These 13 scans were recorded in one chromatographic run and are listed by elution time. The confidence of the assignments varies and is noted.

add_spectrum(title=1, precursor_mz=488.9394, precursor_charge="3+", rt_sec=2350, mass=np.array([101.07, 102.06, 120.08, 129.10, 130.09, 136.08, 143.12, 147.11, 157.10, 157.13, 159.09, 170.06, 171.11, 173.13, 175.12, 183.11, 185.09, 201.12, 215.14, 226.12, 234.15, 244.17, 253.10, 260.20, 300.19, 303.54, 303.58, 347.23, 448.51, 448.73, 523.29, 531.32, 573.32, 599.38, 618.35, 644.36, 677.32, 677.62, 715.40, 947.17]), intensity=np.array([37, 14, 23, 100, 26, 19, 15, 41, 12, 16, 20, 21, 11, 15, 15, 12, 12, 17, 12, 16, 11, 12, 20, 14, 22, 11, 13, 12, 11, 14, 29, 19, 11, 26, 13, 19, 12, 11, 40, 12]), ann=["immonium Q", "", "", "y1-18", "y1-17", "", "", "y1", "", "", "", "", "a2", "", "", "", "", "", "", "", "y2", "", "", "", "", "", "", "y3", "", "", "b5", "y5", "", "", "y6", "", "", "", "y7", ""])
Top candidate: TPPQVVQPSPSLSK
Probability correct: 99%
Other possibilities: -
Modified residues: none; Chemical formula: C65H109N17O21; Matched intensity: 43%; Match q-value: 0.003; Protein: Trafficking protein particle complex subunit 12 (TRAPPC12, A6QLC8); Location: 236-249

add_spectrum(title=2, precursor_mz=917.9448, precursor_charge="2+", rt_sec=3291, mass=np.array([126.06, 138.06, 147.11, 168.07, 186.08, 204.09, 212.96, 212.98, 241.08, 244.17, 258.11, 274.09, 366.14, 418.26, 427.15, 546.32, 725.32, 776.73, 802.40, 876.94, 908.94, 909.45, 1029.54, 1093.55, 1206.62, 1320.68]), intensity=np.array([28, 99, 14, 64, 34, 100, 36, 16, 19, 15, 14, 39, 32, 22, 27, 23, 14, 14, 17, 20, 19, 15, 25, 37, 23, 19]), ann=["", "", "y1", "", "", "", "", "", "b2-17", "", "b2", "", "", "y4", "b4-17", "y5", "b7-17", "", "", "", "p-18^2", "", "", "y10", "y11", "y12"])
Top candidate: QEEGANLSM(ox)EALQASLK
Probability correct: 90%
Other possibilities: -
Modified residues: oxidation on M9; Chemical formula: C75H127N21O30S; Matched intensity: 29%; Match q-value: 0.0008; Protein: Solute carrier family 22 member 6 (SLC22A6, Q864Z3); Location: 298-314

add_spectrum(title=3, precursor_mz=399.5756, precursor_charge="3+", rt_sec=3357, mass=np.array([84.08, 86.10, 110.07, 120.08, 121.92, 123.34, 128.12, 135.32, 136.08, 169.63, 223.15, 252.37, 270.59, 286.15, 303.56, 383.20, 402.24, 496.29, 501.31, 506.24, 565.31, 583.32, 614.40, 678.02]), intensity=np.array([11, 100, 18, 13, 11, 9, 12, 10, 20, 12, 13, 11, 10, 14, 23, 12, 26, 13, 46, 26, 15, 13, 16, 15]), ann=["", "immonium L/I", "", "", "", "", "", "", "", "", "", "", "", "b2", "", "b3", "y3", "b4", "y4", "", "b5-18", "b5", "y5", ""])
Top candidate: REPLSLVNLR
Probability correct: 99%
Other possibilities: -
Modified residues: none; Chemical formula: C52H93N17O15; Matched intensity: 55%; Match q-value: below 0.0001; Protein: Serine/threonine-protein phosphatase PGAM5, mitochondrial (PGAM5, E1BIE7); Location: 65-74

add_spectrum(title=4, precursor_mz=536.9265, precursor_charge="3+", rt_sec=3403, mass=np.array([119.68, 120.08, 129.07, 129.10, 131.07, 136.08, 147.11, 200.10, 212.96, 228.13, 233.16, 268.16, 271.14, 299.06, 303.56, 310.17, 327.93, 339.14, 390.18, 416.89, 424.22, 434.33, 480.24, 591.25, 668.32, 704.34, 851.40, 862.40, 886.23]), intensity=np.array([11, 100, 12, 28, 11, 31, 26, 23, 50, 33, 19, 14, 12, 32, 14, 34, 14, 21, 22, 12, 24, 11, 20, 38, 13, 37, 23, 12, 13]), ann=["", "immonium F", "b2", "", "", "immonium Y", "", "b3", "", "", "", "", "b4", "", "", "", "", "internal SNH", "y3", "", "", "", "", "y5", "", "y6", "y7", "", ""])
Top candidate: AGAAASESLFISNHAY
Probability correct: 90%
Other possibilities: -
Modified residues: none; Chemical formula: C71H105N19O24; Matched intensity: 45%; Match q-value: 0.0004; Protein: Fructose-bisphosphate aldolase (ALDOA, A0ABI0NJ70); Location: 430-445

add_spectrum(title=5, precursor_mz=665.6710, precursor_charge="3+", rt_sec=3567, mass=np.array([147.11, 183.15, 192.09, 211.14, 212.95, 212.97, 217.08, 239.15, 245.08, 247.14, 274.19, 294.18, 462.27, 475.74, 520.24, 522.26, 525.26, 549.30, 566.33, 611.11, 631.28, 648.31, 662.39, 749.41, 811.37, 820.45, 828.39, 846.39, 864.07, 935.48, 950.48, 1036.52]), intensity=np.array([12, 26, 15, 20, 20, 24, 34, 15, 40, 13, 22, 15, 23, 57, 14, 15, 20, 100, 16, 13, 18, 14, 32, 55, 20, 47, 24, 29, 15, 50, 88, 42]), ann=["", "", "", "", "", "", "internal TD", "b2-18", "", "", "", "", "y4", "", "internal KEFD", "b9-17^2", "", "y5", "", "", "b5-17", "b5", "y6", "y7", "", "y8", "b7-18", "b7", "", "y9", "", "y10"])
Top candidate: QKEFDPTITDASLSLSSR
Probability correct: 99%
Other possibilities: -
Modified residues: none; Chemical formula: C85H139N23O32; Matched intensity: 54%; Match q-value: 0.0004

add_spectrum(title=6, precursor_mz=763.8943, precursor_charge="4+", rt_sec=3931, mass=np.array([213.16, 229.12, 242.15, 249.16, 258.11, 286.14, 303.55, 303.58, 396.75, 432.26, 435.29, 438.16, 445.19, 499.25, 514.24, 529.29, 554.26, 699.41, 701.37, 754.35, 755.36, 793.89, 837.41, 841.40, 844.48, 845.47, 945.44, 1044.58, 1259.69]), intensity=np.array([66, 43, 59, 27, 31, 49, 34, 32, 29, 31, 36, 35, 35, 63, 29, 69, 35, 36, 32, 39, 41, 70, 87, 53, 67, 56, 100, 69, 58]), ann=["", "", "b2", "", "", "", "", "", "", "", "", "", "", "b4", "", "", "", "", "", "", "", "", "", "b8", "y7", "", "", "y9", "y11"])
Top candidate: LQEQPASSPQGVQQDTVSQSLDQEVLLK
Probability correct: 60%
Other possibilities: -

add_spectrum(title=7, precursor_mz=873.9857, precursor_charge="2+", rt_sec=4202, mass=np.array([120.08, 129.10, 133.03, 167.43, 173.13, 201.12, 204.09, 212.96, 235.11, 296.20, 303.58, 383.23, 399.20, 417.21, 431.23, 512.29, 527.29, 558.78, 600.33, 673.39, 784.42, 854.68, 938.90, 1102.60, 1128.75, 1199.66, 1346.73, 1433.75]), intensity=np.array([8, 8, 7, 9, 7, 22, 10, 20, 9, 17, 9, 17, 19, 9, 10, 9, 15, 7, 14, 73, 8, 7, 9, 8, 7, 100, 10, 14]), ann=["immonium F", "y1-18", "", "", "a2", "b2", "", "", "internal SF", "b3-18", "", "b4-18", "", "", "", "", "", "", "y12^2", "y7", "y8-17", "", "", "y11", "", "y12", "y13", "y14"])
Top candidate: VTLSFPSTLQPGTGTLK
Probability correct: 90%
Other possibilities: -
Modified residues: none; Chemical formula: C79H131N19O25; Matched intensity: 68%; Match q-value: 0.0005; Protein: Aminopeptidase (NPEPPS, E1BP91); Location: 131-147

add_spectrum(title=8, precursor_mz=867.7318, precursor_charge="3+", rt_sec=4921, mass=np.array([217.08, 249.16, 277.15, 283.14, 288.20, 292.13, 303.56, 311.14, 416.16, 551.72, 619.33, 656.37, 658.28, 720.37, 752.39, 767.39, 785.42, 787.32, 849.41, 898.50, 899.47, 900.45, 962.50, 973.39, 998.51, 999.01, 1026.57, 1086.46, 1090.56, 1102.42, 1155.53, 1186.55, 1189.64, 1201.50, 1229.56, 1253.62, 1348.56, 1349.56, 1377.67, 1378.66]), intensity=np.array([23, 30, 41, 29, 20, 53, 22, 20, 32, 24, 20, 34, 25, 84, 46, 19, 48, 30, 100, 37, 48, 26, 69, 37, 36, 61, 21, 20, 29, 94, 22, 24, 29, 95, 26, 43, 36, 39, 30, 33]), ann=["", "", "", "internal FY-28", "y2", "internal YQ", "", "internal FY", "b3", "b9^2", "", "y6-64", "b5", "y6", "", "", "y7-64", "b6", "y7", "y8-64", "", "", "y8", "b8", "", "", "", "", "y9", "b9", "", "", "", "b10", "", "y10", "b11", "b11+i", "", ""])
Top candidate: DYHIEEGEEVFYQLEGDM(ox)LLR
Probability correct: 99%
Other possibilities: -
Modified residues: oxidation on M18; Chemical formula: C115H169N27O40S; Matched intensity: 63%; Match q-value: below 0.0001; Protein: 3-hydroxyanthranilate 3,4-dioxygenase (HAAO, Q0VCA8); Location: 45-65

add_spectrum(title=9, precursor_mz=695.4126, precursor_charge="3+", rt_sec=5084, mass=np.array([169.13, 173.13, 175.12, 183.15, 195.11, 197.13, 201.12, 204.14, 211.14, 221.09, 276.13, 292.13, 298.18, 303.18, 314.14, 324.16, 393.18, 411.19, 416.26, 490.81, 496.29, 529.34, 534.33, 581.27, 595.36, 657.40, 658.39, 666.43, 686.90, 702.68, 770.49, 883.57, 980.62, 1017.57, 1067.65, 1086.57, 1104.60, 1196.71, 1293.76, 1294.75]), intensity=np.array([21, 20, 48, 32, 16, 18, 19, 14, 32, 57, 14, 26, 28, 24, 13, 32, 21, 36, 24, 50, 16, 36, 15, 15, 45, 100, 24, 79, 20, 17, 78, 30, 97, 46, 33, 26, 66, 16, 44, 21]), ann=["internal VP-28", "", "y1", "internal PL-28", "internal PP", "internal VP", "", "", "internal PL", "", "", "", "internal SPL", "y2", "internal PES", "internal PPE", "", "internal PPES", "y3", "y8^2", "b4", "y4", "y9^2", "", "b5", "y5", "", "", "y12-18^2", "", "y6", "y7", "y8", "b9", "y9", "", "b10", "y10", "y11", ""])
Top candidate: RPLEVVPPESPLIQLLQR
Probability correct: 99%
Other possibilities: -
Modified residues: none; Chemical formula: C95H162N26O26; Matched intensity: 74%; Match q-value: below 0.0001; Protein: Ankyrin repeat and SOCS box containing 9 (ASB9, G3MZM5); Location: 245-262

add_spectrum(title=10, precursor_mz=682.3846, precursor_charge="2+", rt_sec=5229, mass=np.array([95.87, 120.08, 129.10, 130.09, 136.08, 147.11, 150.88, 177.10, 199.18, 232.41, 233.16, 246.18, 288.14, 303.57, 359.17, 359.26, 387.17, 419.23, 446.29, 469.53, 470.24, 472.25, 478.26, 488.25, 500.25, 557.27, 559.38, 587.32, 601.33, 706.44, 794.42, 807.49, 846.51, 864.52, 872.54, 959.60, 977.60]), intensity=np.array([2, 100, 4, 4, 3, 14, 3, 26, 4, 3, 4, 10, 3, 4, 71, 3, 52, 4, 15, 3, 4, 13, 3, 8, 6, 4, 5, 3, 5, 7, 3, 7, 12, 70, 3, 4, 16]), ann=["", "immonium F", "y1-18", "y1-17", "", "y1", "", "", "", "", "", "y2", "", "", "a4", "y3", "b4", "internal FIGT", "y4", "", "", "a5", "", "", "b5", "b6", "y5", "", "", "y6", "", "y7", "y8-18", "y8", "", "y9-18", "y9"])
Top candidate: (pyro)-QAGFIGTFISIVK
Probability correct: 99%
Other possibilities: -
Modified residues: cyclisation to pyroglutamate on the N-terminus; Chemical formula: C66H102N14O17; Matched intensity: 83%; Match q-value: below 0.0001; Protein: Mitochondrial ornithine transporter 1 (SLC25A15, Q2KHW4); Location: 246-258

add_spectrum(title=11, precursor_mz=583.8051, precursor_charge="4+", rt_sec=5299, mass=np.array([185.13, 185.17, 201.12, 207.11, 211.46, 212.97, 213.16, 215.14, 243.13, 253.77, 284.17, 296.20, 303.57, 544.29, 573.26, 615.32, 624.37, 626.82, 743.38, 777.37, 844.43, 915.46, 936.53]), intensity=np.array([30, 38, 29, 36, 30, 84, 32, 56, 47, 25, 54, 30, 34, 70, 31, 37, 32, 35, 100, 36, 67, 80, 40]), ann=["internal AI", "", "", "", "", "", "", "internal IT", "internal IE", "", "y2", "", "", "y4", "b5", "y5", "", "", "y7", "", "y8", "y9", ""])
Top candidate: ADIWSFGITAIELATGAAPYHK
Probability correct: 90%
Other possibilities: -
Modified residues: none; Chemical formula: C109H162N26O31; Matched intensity: 54%; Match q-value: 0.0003; Protein: Serine/threonine-protein kinase OSR1 (OXSR1, F1MYV9); Location: 208-229

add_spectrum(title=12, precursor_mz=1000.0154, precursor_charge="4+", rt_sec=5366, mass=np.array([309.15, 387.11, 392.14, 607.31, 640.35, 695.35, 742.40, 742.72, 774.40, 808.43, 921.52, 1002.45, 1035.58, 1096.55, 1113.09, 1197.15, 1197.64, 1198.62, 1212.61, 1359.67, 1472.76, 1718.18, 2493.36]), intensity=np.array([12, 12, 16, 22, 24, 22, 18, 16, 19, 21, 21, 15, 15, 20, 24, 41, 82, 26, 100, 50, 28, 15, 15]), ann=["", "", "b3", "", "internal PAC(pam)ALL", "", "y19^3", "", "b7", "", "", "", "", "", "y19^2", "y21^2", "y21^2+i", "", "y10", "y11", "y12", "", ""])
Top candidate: FEDVLGLEEESLGSVPAPAC(pam)ALLLLFPLTAQHENFR
Probability correct: 60%
Other possibilities: -

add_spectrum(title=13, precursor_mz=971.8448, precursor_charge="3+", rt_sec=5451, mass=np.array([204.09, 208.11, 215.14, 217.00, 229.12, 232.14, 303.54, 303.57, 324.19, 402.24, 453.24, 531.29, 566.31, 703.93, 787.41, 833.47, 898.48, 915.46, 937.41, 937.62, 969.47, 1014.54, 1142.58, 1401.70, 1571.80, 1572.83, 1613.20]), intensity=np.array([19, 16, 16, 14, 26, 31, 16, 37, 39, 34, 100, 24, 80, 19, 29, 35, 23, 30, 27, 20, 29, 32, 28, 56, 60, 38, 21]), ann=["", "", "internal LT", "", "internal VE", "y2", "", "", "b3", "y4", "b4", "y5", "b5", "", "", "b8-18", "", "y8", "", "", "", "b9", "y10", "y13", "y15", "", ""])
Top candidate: (pyro)-QIVEILTAYASAVGIGTTQVQQQEGLGR
Probability correct: 90%
Other possibilities: -
Modified residues: cyclisation to pyroglutamate on the N-terminus; Chemical formula: C127H209N35O43; Matched intensity: 66%; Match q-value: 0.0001; Protein: MICOS complex subunit MIC60 (IMMT, F1MXX0); Location: 720-747

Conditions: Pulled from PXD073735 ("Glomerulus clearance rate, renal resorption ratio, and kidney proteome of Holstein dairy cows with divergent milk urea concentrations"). Species: Bos taurus. Conditions of this sample: strain: German Holstein; material: kidney cortex and medulla; medium: total mixed ration, 15% crude protein. The digest was prepared with trypsin. Which instrument? Q Exactive HF.